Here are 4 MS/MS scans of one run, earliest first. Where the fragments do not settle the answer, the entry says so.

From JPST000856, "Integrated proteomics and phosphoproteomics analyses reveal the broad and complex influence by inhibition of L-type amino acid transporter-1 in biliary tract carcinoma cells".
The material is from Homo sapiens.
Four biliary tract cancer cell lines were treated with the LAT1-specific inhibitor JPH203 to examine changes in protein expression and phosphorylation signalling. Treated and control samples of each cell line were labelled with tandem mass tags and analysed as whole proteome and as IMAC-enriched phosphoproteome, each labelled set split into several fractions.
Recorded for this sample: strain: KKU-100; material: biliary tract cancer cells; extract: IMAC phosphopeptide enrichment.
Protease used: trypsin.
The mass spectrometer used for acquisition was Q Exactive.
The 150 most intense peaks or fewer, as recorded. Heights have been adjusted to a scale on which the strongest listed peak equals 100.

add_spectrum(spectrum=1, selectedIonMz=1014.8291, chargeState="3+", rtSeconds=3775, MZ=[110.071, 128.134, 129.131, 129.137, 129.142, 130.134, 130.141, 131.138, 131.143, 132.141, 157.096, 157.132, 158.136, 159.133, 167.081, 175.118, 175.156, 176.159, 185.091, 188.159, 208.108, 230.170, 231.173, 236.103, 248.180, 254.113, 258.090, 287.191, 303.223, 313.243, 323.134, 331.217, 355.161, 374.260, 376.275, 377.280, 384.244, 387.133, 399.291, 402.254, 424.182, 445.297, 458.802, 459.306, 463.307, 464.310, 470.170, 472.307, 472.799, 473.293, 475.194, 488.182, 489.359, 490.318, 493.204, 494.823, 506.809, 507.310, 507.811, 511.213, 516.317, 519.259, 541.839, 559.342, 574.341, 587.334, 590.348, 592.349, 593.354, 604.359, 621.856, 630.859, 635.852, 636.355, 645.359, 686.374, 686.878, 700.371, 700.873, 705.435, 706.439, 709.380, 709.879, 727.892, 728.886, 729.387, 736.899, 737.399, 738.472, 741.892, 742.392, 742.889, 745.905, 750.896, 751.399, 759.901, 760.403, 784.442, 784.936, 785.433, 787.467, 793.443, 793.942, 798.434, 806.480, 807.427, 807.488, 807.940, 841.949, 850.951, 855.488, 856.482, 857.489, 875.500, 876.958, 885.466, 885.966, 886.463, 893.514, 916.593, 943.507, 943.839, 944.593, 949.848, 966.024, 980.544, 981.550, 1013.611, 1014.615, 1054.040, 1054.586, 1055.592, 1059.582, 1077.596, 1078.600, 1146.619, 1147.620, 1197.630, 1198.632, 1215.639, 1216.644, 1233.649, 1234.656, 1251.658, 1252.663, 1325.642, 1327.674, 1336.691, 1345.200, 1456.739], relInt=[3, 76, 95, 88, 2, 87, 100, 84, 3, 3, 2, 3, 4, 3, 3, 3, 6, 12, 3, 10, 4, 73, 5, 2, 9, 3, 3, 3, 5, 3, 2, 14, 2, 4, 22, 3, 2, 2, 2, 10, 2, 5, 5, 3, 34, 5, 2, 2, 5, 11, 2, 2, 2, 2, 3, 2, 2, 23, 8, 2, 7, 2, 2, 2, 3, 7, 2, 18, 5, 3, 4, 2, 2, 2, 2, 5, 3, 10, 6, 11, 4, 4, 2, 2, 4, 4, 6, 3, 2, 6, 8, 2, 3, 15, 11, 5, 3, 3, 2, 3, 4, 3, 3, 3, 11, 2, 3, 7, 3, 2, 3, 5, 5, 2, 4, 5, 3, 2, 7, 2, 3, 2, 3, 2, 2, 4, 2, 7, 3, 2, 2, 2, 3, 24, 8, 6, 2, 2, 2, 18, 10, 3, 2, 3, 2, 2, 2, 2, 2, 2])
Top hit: [+229.1629]-TAANK[+229.1629]S[+79.9663]PC[+57.0215]ETISS[+79.9663]PSSTLESK[+229.1629] (highly likely, 90%)
Monoisotopic mass: 3041.4638 Da; Precursor error: +0.5 ppm; Source protein: Protein TANC1 (TANC1, Q9C0D5); Location: 202-222
Fragment assignments: 376.275 (y1); 463.307 (y2); 592.349 (y3); 705.435 (y4); 806.480 (y5); 893.514 (y6); 980.544 (y7); 1077.596 (y8); 331.217 (b1); 402.254 (b2); 473.293 (b3); 587.334 (b4); 944.593 (b5); 472.799 (b5^2); 574.341 (y3-H2O); 875.500 (y6-H2O); 1059.582 (y8-H2O); 1146.619 (y9-H3PO4); 1233.649 (y10-H3PO4); 384.244 (b2-H2O); 507.310 (b6-H3PO4^2); 635.852 (b8-H3PO4^2); 700.371 (b9-H3PO4^2); 750.896 (b10-H3PO4^2); 850.951 (b12-H3PO4^2); 303.223 (a1); 374.260 (a2); 445.297 (a3); 559.342 (a4); 916.593 (a5); 157.096 (int. PS-CO); 167.081 (int. PS-H2O); 185.091 (int. PS); 258.090 (int. PC[+57.0215]); 387.133 (int. PC[+57.0215]E); 472.307 (int. NK[+229.1629]); 488.182 (int. PC[+57.0215]ET); 230.170 (whole tag); 128.134 (tag reporter); 129.131 (tag reporter); 129.137 (tag reporter); 129.142 (tag reporter); 130.134 (tag reporter); 130.141 (tag reporter); 131.138 (tag reporter); 131.143 (tag reporter); 132.141 (tag reporter+i); 231.173 (whole tag+i); 377.280 (y1+i); 464.310 (y2+i); 507.811 (b6-H3PO4^2+i); 593.354 (y3+i); 636.355 (b8-H3PO4^2+i); 700.873 (b9-H3PO4^2+i); 706.439 (y4+i); 751.399 (b10-H3PO4^2+i); 807.488 (y5+i); 981.550 (y7+i); 1078.600 (y8+i); 1147.620 (y9-H3PO4+i); 1234.656 (y10-H3PO4+i)

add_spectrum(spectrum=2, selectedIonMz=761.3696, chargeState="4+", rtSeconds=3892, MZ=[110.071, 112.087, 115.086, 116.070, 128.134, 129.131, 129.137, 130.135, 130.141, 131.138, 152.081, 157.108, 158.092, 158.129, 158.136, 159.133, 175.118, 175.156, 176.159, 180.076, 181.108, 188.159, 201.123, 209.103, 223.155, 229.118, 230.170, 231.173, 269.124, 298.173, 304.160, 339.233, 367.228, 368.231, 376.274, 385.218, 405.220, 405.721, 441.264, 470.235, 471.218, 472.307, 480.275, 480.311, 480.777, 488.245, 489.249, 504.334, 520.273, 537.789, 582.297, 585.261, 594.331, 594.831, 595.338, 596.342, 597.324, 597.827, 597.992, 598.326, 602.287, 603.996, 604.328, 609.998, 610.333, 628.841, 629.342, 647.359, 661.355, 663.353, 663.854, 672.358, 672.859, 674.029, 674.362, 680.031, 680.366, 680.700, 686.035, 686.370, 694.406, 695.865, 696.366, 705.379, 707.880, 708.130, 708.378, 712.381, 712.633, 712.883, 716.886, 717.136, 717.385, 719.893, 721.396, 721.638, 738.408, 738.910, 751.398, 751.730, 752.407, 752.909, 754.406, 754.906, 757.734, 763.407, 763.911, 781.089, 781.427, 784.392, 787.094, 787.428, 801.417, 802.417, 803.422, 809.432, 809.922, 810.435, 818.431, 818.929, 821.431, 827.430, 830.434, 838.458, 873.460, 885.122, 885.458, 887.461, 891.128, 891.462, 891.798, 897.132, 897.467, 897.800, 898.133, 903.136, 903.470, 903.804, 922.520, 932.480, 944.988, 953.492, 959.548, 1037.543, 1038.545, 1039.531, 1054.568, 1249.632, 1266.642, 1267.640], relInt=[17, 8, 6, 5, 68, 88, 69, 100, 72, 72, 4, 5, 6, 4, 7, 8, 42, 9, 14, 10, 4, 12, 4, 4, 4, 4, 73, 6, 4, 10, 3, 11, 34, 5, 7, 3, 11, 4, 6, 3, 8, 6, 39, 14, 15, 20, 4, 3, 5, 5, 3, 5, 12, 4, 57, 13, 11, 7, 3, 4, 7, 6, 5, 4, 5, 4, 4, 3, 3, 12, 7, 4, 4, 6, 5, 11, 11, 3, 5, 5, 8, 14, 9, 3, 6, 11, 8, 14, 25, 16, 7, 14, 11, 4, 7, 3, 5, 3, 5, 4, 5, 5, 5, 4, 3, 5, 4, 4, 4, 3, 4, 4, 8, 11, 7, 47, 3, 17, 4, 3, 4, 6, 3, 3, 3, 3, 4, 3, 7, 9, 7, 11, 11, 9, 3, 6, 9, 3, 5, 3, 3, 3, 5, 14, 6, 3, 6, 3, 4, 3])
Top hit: [+229.1629]-HLDVDLDRQS[+79.9663]LSS[+79.9663]IDK[+229.1629]NPSER (highly likely, 85%); else [+229.1629]-HLDVDLDRQS[+79.9663]LS[+79.9663]SIDK[+229.1629]NPSER (less likely, 10%)
Positional isomers that this scan does not fully resolve.
Monoisotopic mass: 3041.4626 Da; Precursor error: -4.4 ppm; Source protein: Brefeldin A-inhibited guanine nucleotide-exchange protein 2 (ARFGEF2, Q9Y6D5); Location: 1502-1522
Fragment assignments for the leading candidate: 175.118 (y1); 304.160 (y2); 488.245 (y4); 602.287 (y5); 959.548 (y6); 480.275 (y6^2); 537.789 (y7^2); 594.331 (y8^2); 367.228 (b1); 480.311 (b2); 595.338 (b3); 298.173 (b3^2); 694.406 (b4); 809.432 (b5); 405.220 (b5^2); 922.520 (b6); 1037.543 (b7); 597.324 (b8^2); 661.355 (b9^2); 157.108 (y1-H2O); 158.092 (y1-NH3); 470.235 (y4-H2O); 471.218 (y4-NH3); 585.261 (y5-NH3); 628.841 (y9-H3PO4^2); 672.358 (y10-H3PO4^2); 695.865 (b10-H3PO4^2); 339.233 (a1); 201.123 (int. LS); 229.118 (int. LD); 385.218 (int. LDR); 472.307 (int. K[+229.1629]N); 110.071 (imm. H); 112.087 (imm. R-NH3); 230.170 (whole tag); 128.134 (tag reporter); 129.131 (tag reporter); 129.137 (tag reporter); 130.135 (tag reporter); 130.141 (tag reporter); 131.138 (tag reporter); 231.173 (whole tag+i); 368.231 (b1+i); 405.721 (b5^2+i); 480.777 (y6^2+i); 489.249 (y4+i); 594.831 (y8^2+i); 596.342 (b3+i); 597.827 (b8^2+i); 598.326 (b8^2+2i); 629.342 (y9-H3PO4^2+i); 672.859 (y10-H3PO4^2+i); 696.366 (b10-H3PO4^2+i); 810.435 (b5+i); 1038.545 (b7+i)

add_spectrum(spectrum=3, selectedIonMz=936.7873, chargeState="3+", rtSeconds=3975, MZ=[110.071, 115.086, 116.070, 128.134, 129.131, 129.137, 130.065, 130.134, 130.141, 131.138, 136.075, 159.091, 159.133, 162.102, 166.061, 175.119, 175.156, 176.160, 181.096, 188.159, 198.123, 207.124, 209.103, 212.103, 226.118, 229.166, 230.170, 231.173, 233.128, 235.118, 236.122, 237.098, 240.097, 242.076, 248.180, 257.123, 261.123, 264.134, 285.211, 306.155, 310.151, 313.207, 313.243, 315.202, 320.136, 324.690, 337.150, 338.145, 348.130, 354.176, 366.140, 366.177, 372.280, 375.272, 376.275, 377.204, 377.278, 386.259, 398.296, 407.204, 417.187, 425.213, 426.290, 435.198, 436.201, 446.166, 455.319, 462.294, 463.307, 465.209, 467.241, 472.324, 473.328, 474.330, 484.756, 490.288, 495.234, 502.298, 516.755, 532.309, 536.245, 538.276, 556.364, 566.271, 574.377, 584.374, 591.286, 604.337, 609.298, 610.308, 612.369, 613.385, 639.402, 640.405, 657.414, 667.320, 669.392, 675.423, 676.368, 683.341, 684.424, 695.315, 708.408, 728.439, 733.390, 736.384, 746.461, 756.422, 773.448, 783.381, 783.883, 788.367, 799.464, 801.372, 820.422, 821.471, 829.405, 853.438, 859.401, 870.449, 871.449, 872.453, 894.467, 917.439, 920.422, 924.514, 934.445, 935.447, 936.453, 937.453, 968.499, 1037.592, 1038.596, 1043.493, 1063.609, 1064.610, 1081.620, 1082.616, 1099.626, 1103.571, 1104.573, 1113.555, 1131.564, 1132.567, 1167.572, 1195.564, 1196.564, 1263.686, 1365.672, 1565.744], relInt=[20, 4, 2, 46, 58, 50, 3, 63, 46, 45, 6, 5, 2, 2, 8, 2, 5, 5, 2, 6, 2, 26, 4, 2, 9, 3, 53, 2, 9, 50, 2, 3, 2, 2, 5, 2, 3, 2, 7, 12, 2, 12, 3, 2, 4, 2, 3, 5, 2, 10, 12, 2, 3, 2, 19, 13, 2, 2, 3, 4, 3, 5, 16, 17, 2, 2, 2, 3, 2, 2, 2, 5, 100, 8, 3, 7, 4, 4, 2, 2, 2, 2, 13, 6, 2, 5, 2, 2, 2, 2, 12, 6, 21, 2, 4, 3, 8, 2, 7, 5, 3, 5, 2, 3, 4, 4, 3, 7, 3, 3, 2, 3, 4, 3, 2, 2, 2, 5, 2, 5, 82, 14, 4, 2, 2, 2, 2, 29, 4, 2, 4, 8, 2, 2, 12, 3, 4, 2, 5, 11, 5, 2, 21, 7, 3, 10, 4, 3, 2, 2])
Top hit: [+229.1629]-M[+15.9949]LWGSDPY[+79.9663]PHAEPQQATTPK[+229.1629] (about even, 45%); else [+229.1629]-M[+15.9949]LWGS[+79.9663]DPYPHAEPQQATTPK[+229.1629] (about even, 40%); else [+229.1629]-M[+15.9949]LWGSDPYPHAEPQQATT[+79.9663]PK[+229.1629] (less likely, 10%)
Positional isomers that this scan does not fully resolve.
Source protein: Protein PRRC2C (PRRC2C, Q9Y520); Location: 805-824
Fragment assignments for the leading candidate: 376.275 (y1); 473.328 (y2); 574.377 (y3); 675.423 (y4); 746.461 (y5); 1099.626 (y8); 377.204 (b1); 490.288 (b2); 676.368 (b3); 733.390 (b4); 820.422 (b5); 455.319 (y2-H2O); 556.364 (y3-H2O); 657.414 (y4-H2O); 1081.620 (y8-H2O); 426.290 (b2-CH4SO); 612.369 (b3-CH4SO); 669.392 (b4-CH4SO); 756.422 (b5-CH4SO); 871.449 (b6-CH4SO); 917.439 (b6-H2O); 968.499 (b7-CH4SO); 462.294 (a2); 306.155 (int. PHA); 320.136 (int. HAE-H2O); 338.145 (int. HAE); 354.176 (int. PQQ); 425.213 (int. PQQA); 435.198 (int. PHAE); 446.166 (int. WGSD); 110.071 (imm. H); 136.075 (imm. Y); 159.091 (imm. W); 230.170 (whole tag); 128.134 (tag reporter); 129.131 (tag reporter); 129.137 (tag reporter); 130.134 (tag reporter); 130.141 (tag reporter); 131.138 (tag reporter); 231.173 (whole tag+i); 377.278 (y1+i); 436.201 (int. PHAE+i); 474.330 (y2+i); 872.453 (b6-CH4SO+i); 1082.616 (y8-H2O+i)

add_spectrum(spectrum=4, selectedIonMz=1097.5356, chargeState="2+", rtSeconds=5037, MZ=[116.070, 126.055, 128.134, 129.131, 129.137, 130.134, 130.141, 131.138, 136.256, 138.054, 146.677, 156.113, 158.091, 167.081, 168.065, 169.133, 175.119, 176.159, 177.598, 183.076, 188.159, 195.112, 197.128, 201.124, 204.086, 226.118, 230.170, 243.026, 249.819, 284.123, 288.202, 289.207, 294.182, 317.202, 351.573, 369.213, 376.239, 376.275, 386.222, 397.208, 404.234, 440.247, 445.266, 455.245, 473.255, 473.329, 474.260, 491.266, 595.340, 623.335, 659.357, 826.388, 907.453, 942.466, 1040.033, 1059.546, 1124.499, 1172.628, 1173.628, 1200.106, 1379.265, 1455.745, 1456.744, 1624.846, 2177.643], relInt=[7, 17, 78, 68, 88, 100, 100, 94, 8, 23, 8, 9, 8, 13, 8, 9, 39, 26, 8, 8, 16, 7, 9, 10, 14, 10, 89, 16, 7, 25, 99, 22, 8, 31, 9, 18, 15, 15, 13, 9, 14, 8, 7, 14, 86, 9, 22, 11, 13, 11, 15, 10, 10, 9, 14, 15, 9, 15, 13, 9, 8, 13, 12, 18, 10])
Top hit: [+229.1629]-SSS[+79.9663]PAPADIAQTVQEDLR (highly likely, 85%)
Monoisotopic mass: 2193.0517 Da; Precursor error: +2.2 ppm; Source protein: Ras GTPase-activating protein-binding protein 1 (G3BP1, Q13283); Location: 230-247
Fragment assignments: 175.119 (y1); 288.202 (y2); 1059.546 (y9); 1172.628 (y10); 1455.745 (y13); 317.202 (b1); 404.234 (b2); 158.091 (y1-NH3); 386.222 (b2-H2O); 473.255 (b3-H3PO4); 376.239 (a2); 284.123 (int. PAD); 397.208 (int. PADI); 230.170 (whole tag); 128.134 (tag reporter); 129.131 (tag reporter); 129.137 (tag reporter); 130.134 (tag reporter); 130.141 (tag reporter); 131.138 (tag reporter); 289.207 (y2+i); 474.260 (b3-H3PO4+i); 1173.628 (y10+i); 1456.744 (y13+i)